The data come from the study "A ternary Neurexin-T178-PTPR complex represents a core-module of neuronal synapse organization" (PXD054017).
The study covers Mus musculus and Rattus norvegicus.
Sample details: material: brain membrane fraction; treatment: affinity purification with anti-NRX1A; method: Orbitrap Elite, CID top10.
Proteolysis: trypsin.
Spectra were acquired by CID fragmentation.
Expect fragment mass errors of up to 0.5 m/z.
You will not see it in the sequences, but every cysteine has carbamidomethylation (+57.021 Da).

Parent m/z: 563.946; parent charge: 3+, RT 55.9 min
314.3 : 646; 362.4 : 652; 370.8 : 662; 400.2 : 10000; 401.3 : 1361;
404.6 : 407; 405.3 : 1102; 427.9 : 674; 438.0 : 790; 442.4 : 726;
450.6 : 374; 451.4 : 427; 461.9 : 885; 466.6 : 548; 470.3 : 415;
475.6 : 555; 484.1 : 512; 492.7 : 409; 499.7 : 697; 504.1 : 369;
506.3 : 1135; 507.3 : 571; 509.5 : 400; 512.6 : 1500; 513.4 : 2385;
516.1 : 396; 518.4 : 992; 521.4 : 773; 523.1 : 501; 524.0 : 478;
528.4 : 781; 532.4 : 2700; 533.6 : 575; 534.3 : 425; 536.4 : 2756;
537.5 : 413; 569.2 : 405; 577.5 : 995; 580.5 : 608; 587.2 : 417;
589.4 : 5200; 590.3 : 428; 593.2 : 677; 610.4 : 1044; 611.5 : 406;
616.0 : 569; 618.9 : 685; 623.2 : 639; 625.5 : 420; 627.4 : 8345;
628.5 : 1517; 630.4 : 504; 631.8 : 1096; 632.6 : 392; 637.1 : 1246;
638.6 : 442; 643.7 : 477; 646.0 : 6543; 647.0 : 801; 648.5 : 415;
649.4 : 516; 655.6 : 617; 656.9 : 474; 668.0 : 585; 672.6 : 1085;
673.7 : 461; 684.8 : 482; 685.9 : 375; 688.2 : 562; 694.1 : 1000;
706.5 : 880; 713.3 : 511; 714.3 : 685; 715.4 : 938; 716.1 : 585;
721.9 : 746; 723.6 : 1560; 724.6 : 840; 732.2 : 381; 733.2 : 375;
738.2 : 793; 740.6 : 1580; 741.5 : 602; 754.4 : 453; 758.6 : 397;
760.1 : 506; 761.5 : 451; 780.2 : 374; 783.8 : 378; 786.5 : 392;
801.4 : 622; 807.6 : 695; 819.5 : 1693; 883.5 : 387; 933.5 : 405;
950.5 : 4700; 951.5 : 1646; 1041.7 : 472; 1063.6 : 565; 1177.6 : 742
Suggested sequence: N[Deamidated]DFKPDTMINLPQR [95%]
Bond coverage: 6 of 13 | Neutral mass: 1688.816 Da
Peak annotations:
400.2  y3
627.4  y5
646.0  b11(2+)
589.4  b10(2+)
950.5  b8
532.4  b9(2+)
513.4  y4
819.5  b7
951.5  b8 13C
740.6  y6
628.5  y5 13C
401.3  y3 13C
506.3  b4
610.4  y5-NH3
1177.6  b10
741.5  y6 13C
1063.6  b9
611.5  y5-NH3 13C